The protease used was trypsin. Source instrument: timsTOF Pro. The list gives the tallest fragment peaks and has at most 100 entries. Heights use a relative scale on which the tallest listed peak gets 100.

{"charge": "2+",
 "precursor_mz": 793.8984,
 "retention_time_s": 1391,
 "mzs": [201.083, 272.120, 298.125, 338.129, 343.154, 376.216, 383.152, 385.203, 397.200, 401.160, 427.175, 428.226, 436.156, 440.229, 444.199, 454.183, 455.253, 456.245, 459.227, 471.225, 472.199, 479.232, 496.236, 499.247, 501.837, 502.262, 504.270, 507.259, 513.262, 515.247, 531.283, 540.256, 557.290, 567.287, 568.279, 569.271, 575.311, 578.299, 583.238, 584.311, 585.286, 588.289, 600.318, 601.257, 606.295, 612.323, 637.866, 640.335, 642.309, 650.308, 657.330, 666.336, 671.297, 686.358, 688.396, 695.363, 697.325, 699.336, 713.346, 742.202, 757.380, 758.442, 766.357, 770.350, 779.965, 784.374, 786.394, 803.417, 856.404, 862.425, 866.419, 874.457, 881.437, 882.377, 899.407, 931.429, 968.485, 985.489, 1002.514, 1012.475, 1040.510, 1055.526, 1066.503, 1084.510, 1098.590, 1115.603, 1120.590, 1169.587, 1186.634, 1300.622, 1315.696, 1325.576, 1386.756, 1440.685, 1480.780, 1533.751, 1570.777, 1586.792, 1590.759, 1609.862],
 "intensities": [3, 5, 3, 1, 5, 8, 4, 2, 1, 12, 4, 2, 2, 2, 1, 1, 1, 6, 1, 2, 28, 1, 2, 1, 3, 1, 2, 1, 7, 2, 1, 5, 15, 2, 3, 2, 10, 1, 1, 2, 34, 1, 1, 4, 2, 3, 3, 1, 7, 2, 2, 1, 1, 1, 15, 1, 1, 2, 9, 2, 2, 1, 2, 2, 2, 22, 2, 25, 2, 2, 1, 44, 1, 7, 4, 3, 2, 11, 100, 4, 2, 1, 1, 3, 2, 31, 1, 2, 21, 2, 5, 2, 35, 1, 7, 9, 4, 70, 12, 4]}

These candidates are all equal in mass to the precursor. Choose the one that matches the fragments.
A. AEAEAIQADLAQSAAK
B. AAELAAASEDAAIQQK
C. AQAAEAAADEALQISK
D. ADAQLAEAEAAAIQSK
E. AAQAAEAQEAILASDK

AEAEAIQADLAQSAAK, listed as A.

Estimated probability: 0.99
Assignments:
- b2, 201.083
- b3, 272.120
- y4, 376.216
- b4-H2O, 383.152
- internal AEAI, 385.203
- b4, 401.160
- b5-H2O, 454.183
- b5, 472.199
- y5, 504.270
- y6-H2O, 557.290
- b6-H2O, 567.287
- y6, 575.311
- b6, 585.286
- y7, 688.396
- b7, 713.346
- b8-H2O, 766.357
- b8, 784.374
- y8-NH3, 786.394
- y8, 803.417
- y9, 874.457
- b9-NH3, 882.377
- b9, 899.407
- y10-NH3, 985.489
- y10, 1002.514
- b10, 1012.475
- b11-NH3, 1066.503
- y11-NH3, 1098.590
- y11, 1115.603
- y12-NH3, 1169.587
- y12, 1186.634
- y13, 1315.696
- b15, 1440.685
- p, 1586.792